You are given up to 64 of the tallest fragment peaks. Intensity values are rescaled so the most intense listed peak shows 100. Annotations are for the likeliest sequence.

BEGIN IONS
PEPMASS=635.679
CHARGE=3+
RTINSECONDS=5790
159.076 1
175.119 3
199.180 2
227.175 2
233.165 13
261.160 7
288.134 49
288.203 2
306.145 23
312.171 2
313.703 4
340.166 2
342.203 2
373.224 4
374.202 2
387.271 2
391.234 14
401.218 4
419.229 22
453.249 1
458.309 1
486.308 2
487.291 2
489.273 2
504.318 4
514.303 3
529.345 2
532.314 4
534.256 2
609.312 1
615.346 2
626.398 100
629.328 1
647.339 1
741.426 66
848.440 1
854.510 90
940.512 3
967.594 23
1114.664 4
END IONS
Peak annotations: 175.119 = y1 +R, 615.346 = y5, 940.512 = y8 +PLD, 609.312 = b6, 848.440 = b9-H2O
Plausible peptides: {"HAGVPFLGSVPLDPELTR": "60%"}
Neutral mass: 1904.015 Da

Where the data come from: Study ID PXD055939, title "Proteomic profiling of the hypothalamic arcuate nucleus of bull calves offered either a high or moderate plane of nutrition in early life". The biological material was derived from Bos taurus. Conditions of this sample: material: hypothalamic arcuate nucleus. The proteins underwent trypsin digestion. Instrument = Q Exactive HF; fragmentation = HCD.